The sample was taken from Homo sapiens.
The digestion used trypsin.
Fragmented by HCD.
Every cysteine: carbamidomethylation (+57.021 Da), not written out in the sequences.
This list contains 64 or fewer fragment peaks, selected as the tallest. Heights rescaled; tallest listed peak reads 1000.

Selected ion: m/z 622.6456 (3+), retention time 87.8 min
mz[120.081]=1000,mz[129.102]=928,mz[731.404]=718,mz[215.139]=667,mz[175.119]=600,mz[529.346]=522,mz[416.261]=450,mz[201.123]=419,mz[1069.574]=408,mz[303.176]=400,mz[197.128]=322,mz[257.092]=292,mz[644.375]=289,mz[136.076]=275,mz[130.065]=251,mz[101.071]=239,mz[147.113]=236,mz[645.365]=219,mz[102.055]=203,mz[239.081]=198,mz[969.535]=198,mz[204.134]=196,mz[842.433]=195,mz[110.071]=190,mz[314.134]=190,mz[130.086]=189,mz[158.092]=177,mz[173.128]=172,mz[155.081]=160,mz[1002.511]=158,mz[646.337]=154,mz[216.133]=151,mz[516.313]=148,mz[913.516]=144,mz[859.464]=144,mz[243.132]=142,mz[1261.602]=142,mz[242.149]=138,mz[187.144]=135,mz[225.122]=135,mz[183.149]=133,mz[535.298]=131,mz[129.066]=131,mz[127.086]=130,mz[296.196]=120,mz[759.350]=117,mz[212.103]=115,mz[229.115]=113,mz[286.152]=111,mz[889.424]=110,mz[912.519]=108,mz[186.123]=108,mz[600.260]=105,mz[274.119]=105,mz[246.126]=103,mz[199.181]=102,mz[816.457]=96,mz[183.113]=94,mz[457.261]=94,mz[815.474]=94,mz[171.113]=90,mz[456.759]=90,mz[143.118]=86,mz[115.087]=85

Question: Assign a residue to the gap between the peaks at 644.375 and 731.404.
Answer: The distance between the peaks is 87.029, which fits the residue mass of serine (S), 87.032.

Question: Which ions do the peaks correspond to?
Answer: {"immonium F": 120.081, "y7": 731.404, "a2": 215.139, "y1": 175.119, "y5": 529.346, "y4": 416.261, "y3": 303.176, "y6": 644.375, "immonium Q": 101.071, "a1": 102.055, "y8-NH3": 842.433, "y1-NH3": 158.092, "internal-SK": 216.133, "y8": 859.464, "b2": 243.132, "y12": 1261.602, "internal-LGA": 242.149, "b2-H2O": 225.122, "internal-GA": 129.066, "y3-NH3": 286.152, "internal-KG": 186.123, "internal-LG": 171.113, "internal-LG-CO": 143.118}

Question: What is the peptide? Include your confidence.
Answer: ELFSKGDETQSDLLGAR
Reliability: 0.99

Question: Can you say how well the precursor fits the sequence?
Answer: theoretical_mz=622.6462; error=-0.9 ppm.

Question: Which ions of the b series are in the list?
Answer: b2.